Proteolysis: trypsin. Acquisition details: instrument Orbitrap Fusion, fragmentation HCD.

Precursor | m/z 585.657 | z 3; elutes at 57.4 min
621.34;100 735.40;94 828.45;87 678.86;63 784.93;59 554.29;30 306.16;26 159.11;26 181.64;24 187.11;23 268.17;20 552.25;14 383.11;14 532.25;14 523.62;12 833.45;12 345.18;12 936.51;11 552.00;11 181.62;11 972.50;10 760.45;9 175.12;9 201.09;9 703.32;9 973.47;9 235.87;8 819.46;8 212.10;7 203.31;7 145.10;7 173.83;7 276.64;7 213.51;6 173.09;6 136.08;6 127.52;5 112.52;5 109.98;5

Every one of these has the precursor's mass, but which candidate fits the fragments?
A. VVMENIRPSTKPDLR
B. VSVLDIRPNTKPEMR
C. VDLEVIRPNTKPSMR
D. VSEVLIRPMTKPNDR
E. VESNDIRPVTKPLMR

Answer: B
Matched b and y ion counts: 2 for A, 10 for B, 3 for C, 4 for D and 3 for E.

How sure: 99%
Identified fragments: y1 at 175.12; y2 at 306.16; y4 at 532.25; y8 at 972.50; y10 2+ at 621.34; y11 2+ at 678.86; y12 2+ at 735.40; y13 2+ at 784.93; y13 3+ at 523.62; y14 2+ at 828.45; b2 at 187.11; b3-H2O at 268.17; a2 at 159.11; PN internal at 212.10